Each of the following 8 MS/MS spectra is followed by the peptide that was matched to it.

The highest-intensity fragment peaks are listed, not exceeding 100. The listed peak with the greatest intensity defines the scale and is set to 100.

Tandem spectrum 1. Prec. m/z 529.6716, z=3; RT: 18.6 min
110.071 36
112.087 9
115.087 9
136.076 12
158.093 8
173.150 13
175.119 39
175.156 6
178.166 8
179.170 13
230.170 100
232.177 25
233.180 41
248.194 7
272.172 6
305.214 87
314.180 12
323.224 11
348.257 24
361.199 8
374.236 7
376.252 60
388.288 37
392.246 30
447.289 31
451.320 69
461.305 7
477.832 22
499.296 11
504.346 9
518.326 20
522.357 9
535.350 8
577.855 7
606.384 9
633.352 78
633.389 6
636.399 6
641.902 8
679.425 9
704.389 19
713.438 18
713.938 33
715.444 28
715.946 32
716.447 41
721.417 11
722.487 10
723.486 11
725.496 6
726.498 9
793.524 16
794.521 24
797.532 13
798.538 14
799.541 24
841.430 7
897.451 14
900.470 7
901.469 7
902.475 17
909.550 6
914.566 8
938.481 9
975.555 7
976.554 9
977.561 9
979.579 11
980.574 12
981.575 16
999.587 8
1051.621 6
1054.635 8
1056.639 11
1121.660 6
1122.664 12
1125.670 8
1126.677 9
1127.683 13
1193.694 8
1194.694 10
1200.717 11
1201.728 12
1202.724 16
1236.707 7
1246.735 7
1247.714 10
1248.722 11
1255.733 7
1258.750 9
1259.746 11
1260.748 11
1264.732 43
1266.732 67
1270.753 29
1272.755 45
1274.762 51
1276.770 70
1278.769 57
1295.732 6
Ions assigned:
- y1, 451.32
- y3²⁺, 477.83
- y4²⁺, 535.35
- y6²⁺, 606.38
- b1, 376.25
- b2, 447.29
- b3, 518.33
- b4, 633.35
- b5, 704.39
- a1, 348.26
- cleaved tag, 305.21
Assignment: (+304.21)-AAADAK(+304.21)K(+304.21)
Confidence in the match: 99%
Other contenders: none
Formula: C52[13C]21H126N12[15N]6O19
Theoretical neutral mass: 1585.9973 Da
Matched intensity: 22%
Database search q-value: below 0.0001
Organism: Homo sapiens

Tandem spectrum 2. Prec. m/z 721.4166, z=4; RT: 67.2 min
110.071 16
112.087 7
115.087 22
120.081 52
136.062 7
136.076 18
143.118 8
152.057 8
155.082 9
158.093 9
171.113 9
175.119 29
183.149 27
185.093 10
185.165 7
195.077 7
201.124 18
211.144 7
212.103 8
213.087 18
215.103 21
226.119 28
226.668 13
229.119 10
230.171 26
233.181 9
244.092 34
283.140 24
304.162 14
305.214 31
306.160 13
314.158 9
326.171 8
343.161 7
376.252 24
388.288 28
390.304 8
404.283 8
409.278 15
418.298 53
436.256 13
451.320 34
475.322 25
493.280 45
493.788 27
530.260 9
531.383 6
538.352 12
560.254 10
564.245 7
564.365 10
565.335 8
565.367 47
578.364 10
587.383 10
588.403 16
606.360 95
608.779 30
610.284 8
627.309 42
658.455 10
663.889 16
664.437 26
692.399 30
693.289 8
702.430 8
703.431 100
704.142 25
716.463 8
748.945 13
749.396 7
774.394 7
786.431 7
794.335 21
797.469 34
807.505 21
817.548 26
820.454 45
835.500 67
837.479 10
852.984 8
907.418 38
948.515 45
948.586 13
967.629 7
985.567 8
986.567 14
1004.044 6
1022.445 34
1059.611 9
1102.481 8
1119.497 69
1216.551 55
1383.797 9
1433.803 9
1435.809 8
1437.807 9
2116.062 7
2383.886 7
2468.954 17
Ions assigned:
- y1, 175.12
- y2, 304.16
- y4, 530.26
- y5, 627.31
- y5²⁺, 314.16
- y6, 1059.61
- y9²⁺, 663.89
- y10, 1383.80
- y10²⁺, 692.40
- y11²⁺, 748.95
- y12²⁺, 797.47
- b1, 436.26
- b2, 493.28
- b3, 606.36
- b5, 820.45
- b6, 948.52
- y1-NH3, 158.09
- y5-NH3, 610.28
- y13-H2O²⁺, 852.98
- a3, 578.36
- int. GPG, 212.10
- int. VEP, 326.17
- int. VDQ, 343.16
- immonium R-NH3, 112.09
- cleaved tag, 305.21
Assignment: (+304.21)-MGLVDQLVEPLGPGLK(+304.21)PPEER
Confidence in the match: 99%
Other contenders: none
Formula: C117[13C]14H218N28[15N]4O37S
Theoretical neutral mass: 2881.6232 Da
Matched intensity: 28%
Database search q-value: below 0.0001
Organism: Homo sapiens

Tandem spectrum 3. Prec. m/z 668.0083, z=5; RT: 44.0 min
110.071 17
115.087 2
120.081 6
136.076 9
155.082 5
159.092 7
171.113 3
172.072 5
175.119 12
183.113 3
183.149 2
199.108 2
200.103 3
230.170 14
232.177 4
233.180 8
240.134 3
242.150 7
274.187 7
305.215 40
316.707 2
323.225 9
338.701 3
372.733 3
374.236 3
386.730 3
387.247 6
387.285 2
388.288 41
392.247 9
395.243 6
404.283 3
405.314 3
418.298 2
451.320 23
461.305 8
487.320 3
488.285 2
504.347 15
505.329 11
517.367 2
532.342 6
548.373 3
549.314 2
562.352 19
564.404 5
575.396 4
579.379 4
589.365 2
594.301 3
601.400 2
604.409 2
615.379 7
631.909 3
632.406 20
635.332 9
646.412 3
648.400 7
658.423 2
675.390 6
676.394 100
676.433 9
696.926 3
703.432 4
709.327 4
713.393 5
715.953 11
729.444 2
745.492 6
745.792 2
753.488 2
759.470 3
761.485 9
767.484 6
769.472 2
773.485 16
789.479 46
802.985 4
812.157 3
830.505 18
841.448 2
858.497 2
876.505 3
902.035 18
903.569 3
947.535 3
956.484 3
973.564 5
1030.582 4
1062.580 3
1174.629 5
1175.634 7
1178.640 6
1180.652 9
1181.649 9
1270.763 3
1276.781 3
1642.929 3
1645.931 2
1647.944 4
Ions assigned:
- y1, 451.32
- y2, 579.38
- y3, 676.43
- y4, 773.49
- y4²⁺, 387.25
- y5, 830.51
- y6²⁺, 631.91
- y8²⁺, 715.95
- y9²⁺, 759.47
- y10²⁺, 802.99
- y12²⁺, 902.04
- y13³⁺, 745.79
- y14³⁺, 769.47
- y15³⁺, 812.16
- b1, 392.25
- b2, 505.33
- b3, 562.35
- b4, 676.39
- b5, 789.48
- b9²⁺, 767.48
- y3-H2O, 658.42
- b2-H2O, 487.32
- a4, 648.40
- a5, 761.49
- int. GP, 155.08
- int. LG, 171.11
- int. GN, 172.07
- int. PT, 199.11
- int. QA, 200.10
- int. LQ, 242.15
- int. AK(+304.21), 504.35
- int. AK(+304.21)P, 601.40
- int. QAK(+304.21), 632.41
- int. LQAK(+304.21), 745.49
- cleaved tag, 305.22
Assignment: (+304.21)-SLGNILQAK(+304.21)PTSSPAK(+304.21)GPPQK(+304.21)
Confidence in the match: 99%
Other contenders: none
Formula: C125[13C]28H259N31[15N]8O41
Theoretical neutral mass: 3335.0083 Da
Matched intensity: 57%
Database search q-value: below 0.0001
Organism: Homo sapiens

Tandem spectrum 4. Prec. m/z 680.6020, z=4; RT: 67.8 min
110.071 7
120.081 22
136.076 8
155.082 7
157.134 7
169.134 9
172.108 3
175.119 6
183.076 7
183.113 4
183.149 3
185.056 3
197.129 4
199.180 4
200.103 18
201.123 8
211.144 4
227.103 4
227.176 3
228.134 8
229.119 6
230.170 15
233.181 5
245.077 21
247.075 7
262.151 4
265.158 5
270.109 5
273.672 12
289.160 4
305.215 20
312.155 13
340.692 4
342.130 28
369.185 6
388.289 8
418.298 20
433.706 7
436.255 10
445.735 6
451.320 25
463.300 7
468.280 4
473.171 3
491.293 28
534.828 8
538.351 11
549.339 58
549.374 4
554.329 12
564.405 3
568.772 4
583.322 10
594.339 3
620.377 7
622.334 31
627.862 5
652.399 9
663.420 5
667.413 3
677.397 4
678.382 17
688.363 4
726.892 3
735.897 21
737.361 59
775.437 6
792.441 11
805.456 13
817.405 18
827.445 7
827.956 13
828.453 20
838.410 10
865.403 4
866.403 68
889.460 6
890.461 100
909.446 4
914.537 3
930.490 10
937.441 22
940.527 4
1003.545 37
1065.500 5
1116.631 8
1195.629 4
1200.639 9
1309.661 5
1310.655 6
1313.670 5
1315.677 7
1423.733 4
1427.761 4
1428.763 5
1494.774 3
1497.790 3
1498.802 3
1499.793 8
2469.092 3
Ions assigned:
- y1, 451.32
- y2, 538.35
- y3, 652.40
- y6²⁺, 534.83
- y8²⁺, 627.86
- y9²⁺, 678.38
- y10²⁺, 735.90
- y11²⁺, 792.44
- y12²⁺, 827.96
- b1, 491.29
- b2, 622.33
- b3, 737.36
- b4, 866.40
- b5, 937.44
- b6, 1065.50
- y10-H2O²⁺, 726.89
- a1, 463.30
- a2, 594.34
- a4, 838.41
- a5, 909.45
- immonium F, 120.08
- cleaved tag, 305.22
- y12²⁺ 13C, 828.45
Assignment: (+304.21)-WMDEAQALDTADRFINSK(+304.21)
Confidence in the match: 99%
Other contenders: none
Formula: C107[13C]14H189N27[15N]4O37S
Theoretical neutral mass: 2718.3932 Da
Matched intensity: 37%
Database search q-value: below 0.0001
Organism: Homo sapiens

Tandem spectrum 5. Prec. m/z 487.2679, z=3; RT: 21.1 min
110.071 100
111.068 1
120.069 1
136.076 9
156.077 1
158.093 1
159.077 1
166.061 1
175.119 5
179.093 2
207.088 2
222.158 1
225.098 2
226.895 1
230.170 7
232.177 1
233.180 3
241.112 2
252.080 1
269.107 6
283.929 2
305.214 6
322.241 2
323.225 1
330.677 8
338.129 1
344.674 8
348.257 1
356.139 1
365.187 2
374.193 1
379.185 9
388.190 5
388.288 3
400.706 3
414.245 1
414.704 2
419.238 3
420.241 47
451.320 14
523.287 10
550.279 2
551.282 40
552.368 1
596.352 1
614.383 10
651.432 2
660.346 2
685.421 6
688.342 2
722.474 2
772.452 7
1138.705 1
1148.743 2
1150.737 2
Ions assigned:
- y1, 451.32
- y2, 614.38
- y3, 685.42
- y4, 772.45
- b1, 420.24
- b2, 551.28
- b3, 688.34
- b3²⁺, 344.67
- b4²⁺, 388.19
- b4-H2O²⁺, 379.19
- b5-H2O²⁺, 414.70
- a2, 523.29
- a3, 660.35
- int. SA, 159.08
- int. HS-H2O, 207.09
- int. HS, 225.10
- int. MH-CO, 241.11
- int. MH, 269.11
- int. MHS-H2O, 338.13
- int. MHS, 356.14
- immonium H, 110.07
- immonium Y, 136.08
- cleaved tag, 305.21
Assignment: (+304.21)-DMHSAYK(+304.21)
Confidence in the match: 99%
Other contenders: none
Formula: C52[13C]14H104N12[15N]4O18S
Theoretical neutral mass: 1458.7786 Da
Matched intensity: 81%
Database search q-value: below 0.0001
Organism: Homo sapiens

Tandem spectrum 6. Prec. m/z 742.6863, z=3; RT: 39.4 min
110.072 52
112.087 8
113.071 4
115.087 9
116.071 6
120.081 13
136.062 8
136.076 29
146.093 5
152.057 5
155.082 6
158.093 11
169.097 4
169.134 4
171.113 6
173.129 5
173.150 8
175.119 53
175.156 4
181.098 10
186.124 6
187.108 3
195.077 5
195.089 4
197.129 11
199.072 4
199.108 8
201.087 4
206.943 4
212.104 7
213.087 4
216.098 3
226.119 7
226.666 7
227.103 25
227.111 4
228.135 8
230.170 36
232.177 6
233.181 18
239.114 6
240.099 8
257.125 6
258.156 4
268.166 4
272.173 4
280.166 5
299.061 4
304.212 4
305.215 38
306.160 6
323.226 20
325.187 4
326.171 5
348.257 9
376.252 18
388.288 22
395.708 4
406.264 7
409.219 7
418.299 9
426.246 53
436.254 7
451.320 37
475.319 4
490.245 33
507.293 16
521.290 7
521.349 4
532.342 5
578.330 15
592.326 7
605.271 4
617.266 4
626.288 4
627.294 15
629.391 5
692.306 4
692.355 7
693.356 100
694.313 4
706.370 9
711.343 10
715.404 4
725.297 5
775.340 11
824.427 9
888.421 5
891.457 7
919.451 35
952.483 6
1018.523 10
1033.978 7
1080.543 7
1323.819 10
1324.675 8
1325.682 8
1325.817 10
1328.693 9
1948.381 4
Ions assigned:
- y1, 175.12
- y4, 490.25
- y5, 605.27
- y6, 692.31
- b1, 376.25
- b2, 507.29
- b3, 578.33
- b4, 693.36
- b6, 919.45
- b7, 1018.52
- y1-NH3, 158.09
- y2-CH4SO, 258.16
- y4-CH4SO, 426.25
- y7-CH4SO, 775.34
- y8-CH4SO, 888.42
- a1, 348.26
- a6, 891.46
- int. PEV, 326.17
- immonium R-NH3, 112.09
- cleaved tag, 305.22
Assignment: (+304.21)-AMADPEVQQIM(+15.99)SDPAM(+15.99)R
Confidence in the match: 99%
Other contenders: none
Formula: C85[13C]7H153N23[15N]2O32S3
Theoretical neutral mass: 2225.0451 Da
Matched intensity: 39%
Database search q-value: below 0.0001
Organism: Homo sapiens

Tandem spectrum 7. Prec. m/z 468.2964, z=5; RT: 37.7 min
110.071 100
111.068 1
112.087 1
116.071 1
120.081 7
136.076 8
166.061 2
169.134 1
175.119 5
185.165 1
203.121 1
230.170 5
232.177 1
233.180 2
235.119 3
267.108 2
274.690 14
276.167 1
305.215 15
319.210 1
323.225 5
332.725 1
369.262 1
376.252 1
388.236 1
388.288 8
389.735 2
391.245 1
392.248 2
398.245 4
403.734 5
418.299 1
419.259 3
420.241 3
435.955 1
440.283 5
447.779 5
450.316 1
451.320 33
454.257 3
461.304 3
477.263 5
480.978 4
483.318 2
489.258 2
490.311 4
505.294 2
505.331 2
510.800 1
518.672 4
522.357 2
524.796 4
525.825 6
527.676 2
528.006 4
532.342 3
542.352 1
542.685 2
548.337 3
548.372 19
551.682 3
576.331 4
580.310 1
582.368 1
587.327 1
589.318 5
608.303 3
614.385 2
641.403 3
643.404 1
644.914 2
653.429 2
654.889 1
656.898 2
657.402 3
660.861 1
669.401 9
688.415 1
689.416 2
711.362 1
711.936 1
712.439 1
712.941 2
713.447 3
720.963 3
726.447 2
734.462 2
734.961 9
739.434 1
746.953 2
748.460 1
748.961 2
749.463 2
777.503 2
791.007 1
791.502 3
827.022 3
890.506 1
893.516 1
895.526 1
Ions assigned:
- y1, 451.32
- y2, 548.37
- y2²⁺, 274.69
- b1²⁺, 369.26
- b3²⁺, 483.32
- b6²⁺, 653.43
- b6³⁺, 435.96
- b7²⁺, 734.96
- b7³⁺, 490.31
- b8²⁺, 791.50
- b8³⁺, 528.01
- b9²⁺, 827.02
- b9³⁺, 551.68
- b6-NH3²⁺, 644.91
- b7-NH3²⁺, 726.45
- int. HP, 235.12
- immonium H, 110.07
- immonium R-NH3, 112.09
- immonium Y, 136.08
- cleaved tag, 305.22
Assignment: (+304.21)-K(+304.21)LDRLAYIAHPK(+304.21)
Confidence in the match: 99%
Other contenders: none
Formula: C90[13C]21H184N22[15N]6O25
Theoretical neutral mass: 2336.4514 Da
Matched intensity: 54%
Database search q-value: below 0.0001
Organism: Homo sapiens

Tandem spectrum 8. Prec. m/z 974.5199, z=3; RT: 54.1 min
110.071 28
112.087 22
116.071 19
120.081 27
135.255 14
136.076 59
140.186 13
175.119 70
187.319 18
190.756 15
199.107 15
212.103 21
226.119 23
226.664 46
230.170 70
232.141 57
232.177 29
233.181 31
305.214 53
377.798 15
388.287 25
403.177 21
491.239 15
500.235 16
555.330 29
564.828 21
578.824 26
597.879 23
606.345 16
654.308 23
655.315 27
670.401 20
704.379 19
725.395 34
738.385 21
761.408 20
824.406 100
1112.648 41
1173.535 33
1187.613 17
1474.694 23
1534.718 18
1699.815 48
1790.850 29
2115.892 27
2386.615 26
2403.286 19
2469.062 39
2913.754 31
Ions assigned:
- y1, 175.12
- y4, 491.24
- y5, 654.31
- y7, 824.41
- y10, 1173.54
- y13, 1474.69
- y15, 1699.82
- b5²⁺, 555.33
- y3-NH3, 403.18
- immonium R-NH3, 112.09
- immonium F, 120.08
- immonium Y, 136.08
- cleaved tag, 305.21
Assignment: (+304.21)-NSNK(+304.21)GLPQSTISFDGIYANMR
Confidence in the match: 90%
Other contenders: none
Formula: C115[13C]14H207N31[15N]4O39S
Theoretical neutral mass: 2920.5362 Da
Matched intensity: 36%
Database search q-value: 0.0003
Organism: Homo sapiens

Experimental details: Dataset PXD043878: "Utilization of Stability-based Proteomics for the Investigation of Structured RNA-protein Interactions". Sample from Homo sapiens. Recorded for this sample: strain: LNCaP; material: nuclear lysate. Digest: trypsin. MS instrument: Orbitrap Exploris 480 | fragmentation: HCD.